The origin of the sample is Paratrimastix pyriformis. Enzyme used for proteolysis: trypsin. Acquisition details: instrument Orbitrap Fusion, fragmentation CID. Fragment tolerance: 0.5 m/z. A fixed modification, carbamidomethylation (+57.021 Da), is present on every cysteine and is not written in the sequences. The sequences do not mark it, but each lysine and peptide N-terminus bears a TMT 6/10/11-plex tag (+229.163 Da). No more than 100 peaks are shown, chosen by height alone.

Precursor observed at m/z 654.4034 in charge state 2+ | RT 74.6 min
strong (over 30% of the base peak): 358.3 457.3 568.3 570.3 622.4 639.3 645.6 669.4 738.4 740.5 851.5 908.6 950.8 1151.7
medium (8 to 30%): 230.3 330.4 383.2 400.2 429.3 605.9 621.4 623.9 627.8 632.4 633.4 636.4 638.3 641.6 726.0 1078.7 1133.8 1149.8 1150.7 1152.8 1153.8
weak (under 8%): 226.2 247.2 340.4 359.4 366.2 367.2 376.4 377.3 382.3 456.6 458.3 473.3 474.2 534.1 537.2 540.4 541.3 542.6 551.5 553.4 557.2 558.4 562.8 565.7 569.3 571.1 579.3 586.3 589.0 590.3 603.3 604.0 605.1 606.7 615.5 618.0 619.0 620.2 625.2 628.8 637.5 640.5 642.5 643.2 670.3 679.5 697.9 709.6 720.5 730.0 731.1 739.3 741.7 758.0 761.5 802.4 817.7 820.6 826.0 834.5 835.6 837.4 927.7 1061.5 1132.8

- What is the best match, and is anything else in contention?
  QVLVAPAPGAR
Confidence: firm, 99%

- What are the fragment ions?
  358.3 = b1+ | 359.4 = b1+ M+1 | 382.3 = y4-H2O+ | 383.2 = y4-NH3+ | 400.2 = y4+ | 429.3 = a2+ | 457.3 = b2+ | 458.3 = b2+ M+1 | 553.4 = b3-NH3+ | 568.3 = y6+ | 569.3 = y6+ M+1 | 570.3 = b3+ | 571.1 = b3+ M+1 | 639.3 = y7+ | 640.5 = y7+ M+1 | 645.6 = p-H2O++ | 669.4 = b4+ | 670.3 = b4+ M+1 | 738.4 = y8+ | 739.3 = y8+ M+1 | 740.5 = b5+ | 820.6 = b6-NH3+ | 834.5 = y9-NH3+ | 851.5 = y9+ | 908.6 = b7+ | 1133.8 = b10+